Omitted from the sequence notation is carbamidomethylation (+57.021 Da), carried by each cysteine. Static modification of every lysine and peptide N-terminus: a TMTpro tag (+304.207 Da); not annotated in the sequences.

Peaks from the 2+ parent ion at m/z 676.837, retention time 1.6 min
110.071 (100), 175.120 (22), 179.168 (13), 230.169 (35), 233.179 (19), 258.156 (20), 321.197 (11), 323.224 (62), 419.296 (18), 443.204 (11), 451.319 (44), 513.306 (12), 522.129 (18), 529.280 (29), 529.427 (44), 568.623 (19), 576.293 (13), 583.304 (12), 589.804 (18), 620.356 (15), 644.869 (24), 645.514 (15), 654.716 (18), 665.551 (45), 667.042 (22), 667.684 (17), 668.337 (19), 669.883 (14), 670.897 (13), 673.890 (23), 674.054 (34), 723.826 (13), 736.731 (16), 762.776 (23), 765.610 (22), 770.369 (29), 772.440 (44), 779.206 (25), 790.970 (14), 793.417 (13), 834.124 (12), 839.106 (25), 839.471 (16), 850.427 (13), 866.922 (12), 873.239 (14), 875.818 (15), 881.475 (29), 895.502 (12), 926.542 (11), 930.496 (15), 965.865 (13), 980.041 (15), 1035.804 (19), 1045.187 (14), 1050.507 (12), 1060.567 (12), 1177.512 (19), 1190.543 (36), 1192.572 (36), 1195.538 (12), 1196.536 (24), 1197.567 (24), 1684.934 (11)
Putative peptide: YDAVQHCR - probable
PTMs: only the fixed ones
Chemical formula: C51[13C]7H90N16[15N]2O17S
Calculated mass: 1351.6628 Da
Bonds covered: 4 of 7
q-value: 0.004
Source protein: Choline-phosphate cytidylyltransferase A (PCYT1A, P49585)
Neutral mass: 1351.659 Da
Residues whose order the peaks leave open: A3-Q5, H6-C7
Ion assignments: [(110.07, "Imm-H"), (175.12, "y(1)"), (443.20, "y(7)^2+"), (583.30, "b(2)"), (668.34, "parent-NH3^2+"), (770.37, "y(6)"), (881.48, "b(5)")]

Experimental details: Biological source: Homo sapiens. The sample: run type: fraction series; material: spinal cord tissue; extract: high-pH reversed-phase peptide fraction; fraction: 56. For digestion, trypsin was used. Which instrument and fragmentation? Orbitrap Astral and HCD.